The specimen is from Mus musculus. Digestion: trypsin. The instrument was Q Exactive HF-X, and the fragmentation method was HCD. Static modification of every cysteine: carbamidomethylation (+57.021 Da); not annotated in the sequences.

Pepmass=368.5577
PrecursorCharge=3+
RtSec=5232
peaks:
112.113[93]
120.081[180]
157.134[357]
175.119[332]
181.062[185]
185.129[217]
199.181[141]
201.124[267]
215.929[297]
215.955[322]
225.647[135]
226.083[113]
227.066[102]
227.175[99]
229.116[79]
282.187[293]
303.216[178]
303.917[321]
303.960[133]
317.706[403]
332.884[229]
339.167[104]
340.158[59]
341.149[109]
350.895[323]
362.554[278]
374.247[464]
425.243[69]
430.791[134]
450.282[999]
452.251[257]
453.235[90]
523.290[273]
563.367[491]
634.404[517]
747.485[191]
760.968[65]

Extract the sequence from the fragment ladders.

The 3+ precursor ion, m/z 368.5577, has neutral mass 1102.651 Da.

y series, C-terminal residue first, counted from water plus a proton (19.018):
y1 175.119: +156.101 = R
y2 303.216: +128.097 = K
y3 450.282: +147.066 = F
y4 563.367: +113.085 = L/I
y5 634.404: +71.037 = A
y6 747.485: +113.081 = L/I
Last y -> MH+ (whole peptide): 356.17 = unidentified residues

What the steps support is [gap 356.17]LALFKR; they leave the rest open. L = Leu or Ile.

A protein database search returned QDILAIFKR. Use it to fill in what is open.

QDI weighs 356.170, for the gap of 356.17.
The whole peptide comes to 1102.650 Da, against 1102.651 measured.

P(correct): 99%
Ions assigned:
- 450.282: y3
- 634.404: y5
- 563.367: y4
- 374.247: y6^2
- 317.706: y5^2
- 157.134: internal-LA-CO
- 175.119: y1
- 282.187: y4^2
- 362.554: prec-H2O^3
- 523.290: b5-H2O
- 452.251: b4-H2O
- 185.129: internal-LA
- 747.485: y6
- 120.081: imm F
- 303.216: y2
- 199.181: internal-IL-CO
- 225.647: y3^2
- 430.791: y7^2
- 226.083: b2-H2O
- 339.167: b3-H2O
- 227.066: b2-NH3
- 227.175: internal-IL
- 453.235: b4-NH3